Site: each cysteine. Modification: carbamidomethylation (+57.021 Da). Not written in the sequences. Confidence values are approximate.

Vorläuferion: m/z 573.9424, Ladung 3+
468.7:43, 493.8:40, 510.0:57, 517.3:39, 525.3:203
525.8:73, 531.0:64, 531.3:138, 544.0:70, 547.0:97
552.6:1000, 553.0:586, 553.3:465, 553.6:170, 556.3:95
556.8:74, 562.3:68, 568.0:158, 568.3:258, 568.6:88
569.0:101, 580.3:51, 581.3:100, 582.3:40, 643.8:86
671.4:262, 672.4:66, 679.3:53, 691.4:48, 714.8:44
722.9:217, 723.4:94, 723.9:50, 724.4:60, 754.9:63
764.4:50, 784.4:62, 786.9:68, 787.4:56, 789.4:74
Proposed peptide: SNRVVDLM[Oxidation]AHM[Oxidation]ASKE
How sure: 99%
Mods: oxidation on M8 and oxidation on M11
Molecular formula: C69H118N22O25S2
Theoretical neutral mass: 1718.8080 Da
Cleavages seen: 9 of 14
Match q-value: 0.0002
From protein: Glyceraldehyde-3-phosphate dehydrogenase (GAPDH, P04406)
Peaks accounted for:
671.4: b(6)
568.3: p-H2O^3+
722.9: b(13)^2+
525.3: y(9)^2+ or b(14)^3+
581.3: y(5)
556.3: b(5)
643.8: b(11)^2+
789.4: y(7)
786.9: b(14)^2+
672.4: b(6) M+1
784.4: b(7)
679.3: b(12)^2+
468.7: y(8)^2+
582.3: y(5) M+1

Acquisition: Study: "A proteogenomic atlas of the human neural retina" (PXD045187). Taxon: Homo sapiens. Sample conditions: material: neural retina; clinical group: healthy (no visual impairment). enzyme=chymotrypsin. Data were collected on timsTOF Pro 2. MS2 resolution: low (0.5 m/z tolerance).